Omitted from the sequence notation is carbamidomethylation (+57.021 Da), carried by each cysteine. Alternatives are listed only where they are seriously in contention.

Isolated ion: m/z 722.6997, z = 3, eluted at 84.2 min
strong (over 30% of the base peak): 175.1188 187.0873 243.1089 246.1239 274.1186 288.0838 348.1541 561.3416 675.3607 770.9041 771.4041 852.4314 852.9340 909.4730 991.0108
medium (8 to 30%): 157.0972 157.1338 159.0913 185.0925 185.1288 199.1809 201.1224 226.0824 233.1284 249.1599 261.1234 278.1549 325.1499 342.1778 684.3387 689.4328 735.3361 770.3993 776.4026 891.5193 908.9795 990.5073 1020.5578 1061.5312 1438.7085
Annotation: 159.09: imm W | 246.12: a2 | 274.12: b2 | 342.18: internal NQV | 561.34: y5 | 684.34: y12^2 | 689.43: y6 | 776.40: y14^2 | 891.52: y8 | 1020.56: y9 | 1438.71: y13
Peptide call: SWNQVLADTMEAMKPFGIK - 0.90
Modifications: none | Calculated monoisotopic mass: 2165.0649 Da | Mass error: +5.7 ppm

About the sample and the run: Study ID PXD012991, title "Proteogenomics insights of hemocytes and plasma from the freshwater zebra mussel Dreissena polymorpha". Organism(s): Dreissena polymorpha. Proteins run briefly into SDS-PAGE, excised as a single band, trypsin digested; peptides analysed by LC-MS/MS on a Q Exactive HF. The peptides come from proteins digested with trypsin.